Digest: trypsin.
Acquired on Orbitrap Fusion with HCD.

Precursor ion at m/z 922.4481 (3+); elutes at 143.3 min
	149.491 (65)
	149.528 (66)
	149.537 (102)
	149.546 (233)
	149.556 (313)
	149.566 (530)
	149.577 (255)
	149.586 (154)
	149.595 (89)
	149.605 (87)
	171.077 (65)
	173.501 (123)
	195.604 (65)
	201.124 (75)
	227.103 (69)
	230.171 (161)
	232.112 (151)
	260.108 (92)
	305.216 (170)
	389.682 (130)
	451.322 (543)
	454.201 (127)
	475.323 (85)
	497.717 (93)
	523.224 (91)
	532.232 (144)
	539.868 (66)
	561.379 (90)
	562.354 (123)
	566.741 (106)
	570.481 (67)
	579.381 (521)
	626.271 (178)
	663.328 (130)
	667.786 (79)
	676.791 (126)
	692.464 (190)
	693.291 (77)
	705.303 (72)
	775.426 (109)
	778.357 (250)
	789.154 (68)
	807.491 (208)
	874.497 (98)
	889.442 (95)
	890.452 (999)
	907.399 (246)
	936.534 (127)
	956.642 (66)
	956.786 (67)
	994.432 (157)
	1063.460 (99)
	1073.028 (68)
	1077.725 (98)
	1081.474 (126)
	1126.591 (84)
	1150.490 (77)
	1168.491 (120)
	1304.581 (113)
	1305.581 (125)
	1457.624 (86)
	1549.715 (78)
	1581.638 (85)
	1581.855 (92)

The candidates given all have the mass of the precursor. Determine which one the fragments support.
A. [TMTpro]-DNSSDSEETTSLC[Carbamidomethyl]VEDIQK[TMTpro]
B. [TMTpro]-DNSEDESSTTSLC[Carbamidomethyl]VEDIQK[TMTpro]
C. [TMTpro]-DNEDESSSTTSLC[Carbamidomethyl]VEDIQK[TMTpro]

C, which is [TMTpro]-DNEDESSSTTSLC[Carbamidomethyl]VEDIQK[TMTpro]. Match counts for b and y ions: 8 for A, 10 for B and 12 for C.

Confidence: confident
Identified fragments:
451.32 → y(1)
579.38 → y(2)
692.46 → y(3)
807.49 → y(4)
936.53 → y(5)
663.33 → b(3)
778.36 → b(4)
907.40 → b(5)
994.43 → b(6)
1081.47 → b(7)
1168.49 → b(8)
1457.62 → b(11)
562.35 → y(2)-NH3
1063.46 → b(7)-H2O
1150.49 → b(8)-H2O
305.22 → cleaved tag